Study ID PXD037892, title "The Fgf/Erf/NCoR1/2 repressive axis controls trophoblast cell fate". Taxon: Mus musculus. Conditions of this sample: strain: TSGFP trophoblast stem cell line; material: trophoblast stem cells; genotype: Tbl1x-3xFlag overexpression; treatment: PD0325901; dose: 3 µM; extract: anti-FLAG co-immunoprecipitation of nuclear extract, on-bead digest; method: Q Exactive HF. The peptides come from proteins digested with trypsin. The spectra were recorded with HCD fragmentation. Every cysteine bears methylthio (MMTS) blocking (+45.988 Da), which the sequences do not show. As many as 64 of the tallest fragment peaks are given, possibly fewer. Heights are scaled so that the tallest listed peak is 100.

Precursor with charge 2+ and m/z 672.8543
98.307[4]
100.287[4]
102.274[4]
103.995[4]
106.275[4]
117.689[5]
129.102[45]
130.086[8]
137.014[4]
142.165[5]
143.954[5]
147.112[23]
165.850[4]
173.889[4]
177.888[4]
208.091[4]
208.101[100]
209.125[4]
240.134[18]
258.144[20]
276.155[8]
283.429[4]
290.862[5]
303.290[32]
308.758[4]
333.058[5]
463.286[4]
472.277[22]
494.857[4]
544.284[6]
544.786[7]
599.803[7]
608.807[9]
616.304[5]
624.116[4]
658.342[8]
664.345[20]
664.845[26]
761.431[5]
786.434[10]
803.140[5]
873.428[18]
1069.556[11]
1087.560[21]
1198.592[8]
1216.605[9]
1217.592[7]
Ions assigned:
y1+ 147.11
y2+ 276.16
y4+ 472.28
y6+ 658.34
y7+ 786.43
y10+ 1087.56
y10++ 544.28
y11+ 1216.61
y11++ 608.81
b2+ 258.14
b8+ 873.43
b10+ 1069.56
b11+ 1198.59
b11++ 599.80
y1-H2O+ 129.10
y1-NH3+ 130.09
b2-H2O+ 240.13
precursor-NH3++ 664.35
y10++ 13C 544.79
precursor-NH3++ 13C 664.85
Putative IDs:
1) KEDSVKGEPVEK: 0.99
Modified residues: none
Molecular formula: C57H97N15O22
Share of listed intensity explained: 55%
Cleavages seen: 7 of 11
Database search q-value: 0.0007
Protein match: SAFB-like transcription modulator (Sltm, Q8CH25)
Position in protein: 308-319
Stretches of unproven order: D3-V5, G7-E8, P9-V10